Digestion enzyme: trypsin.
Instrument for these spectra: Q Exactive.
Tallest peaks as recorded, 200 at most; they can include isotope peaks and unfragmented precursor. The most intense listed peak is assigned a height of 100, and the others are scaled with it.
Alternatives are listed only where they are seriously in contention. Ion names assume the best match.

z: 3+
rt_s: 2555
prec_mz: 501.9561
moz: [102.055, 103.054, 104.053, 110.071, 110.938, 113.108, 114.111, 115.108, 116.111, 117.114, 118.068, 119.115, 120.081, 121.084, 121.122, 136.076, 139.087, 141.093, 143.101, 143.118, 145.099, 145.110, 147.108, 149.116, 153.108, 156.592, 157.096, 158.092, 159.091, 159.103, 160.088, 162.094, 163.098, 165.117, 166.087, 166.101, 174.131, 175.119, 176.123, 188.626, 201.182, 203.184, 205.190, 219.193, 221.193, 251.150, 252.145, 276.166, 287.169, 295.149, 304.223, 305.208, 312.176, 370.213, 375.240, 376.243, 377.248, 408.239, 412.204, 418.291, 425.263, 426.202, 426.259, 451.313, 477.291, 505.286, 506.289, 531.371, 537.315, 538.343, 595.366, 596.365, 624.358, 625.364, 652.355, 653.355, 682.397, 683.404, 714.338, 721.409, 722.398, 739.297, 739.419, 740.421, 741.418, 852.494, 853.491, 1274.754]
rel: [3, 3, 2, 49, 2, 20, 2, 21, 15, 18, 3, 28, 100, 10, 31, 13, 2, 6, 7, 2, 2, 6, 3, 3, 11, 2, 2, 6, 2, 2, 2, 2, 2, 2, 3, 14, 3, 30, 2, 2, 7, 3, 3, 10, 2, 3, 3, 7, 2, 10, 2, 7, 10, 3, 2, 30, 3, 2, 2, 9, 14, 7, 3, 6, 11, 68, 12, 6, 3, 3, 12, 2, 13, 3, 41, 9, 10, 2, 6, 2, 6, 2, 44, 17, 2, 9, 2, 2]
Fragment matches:
175.119 → y1 +R
312.176 → y2 +H
156.592 → y2++
425.263 → y3 +L
538.343 → y4 +L
595.366 → y5 +G
682.397 → y6 +S
739.419 → y7 +G
370.213 → y7++
852.494 → y8 +L
376.243 → b1 +[+304.2054]-A
505.286 → b2 +E
652.355 → b3 +F
158.092 → y1-NH3
295.149 → y2-NH3
408.239 → y3-NH3
721.409 → y7-H2O
722.398 → y7-NH3
477.291 → a2
624.358 → a3
251.150 → internal LH
102.055 → Imm-E
110.071 → Imm-H
113.108 → tag reporter
114.111 → tag reporter
115.108 → tag reporter
116.111 → tag reporter
117.114 → tag reporter
119.115 → tag reporter
121.122 → tag reporter
176.123 → y1 isotope
377.248 → b1 isotope
506.289 → b2 isotope
596.365 → y5 isotope
625.364 → a3 isotope
653.355 → b3 isotope
683.404 → y6 isotope
740.421 → y7 isotope
741.418 → y7 2nd isotope
853.491 → y8 isotope
Proposed sequence: [+304.2054]-AEFLGSGLLHR
Certainty: almost certain, 99%
PTMs: an iTRAQ 8-plex tag on the N-terminus; Chemical formula: C61[13C]7H110N19[15N]O18; Monoisotopic mass: 1502.8512 Da; Mass error: -3.2 ppm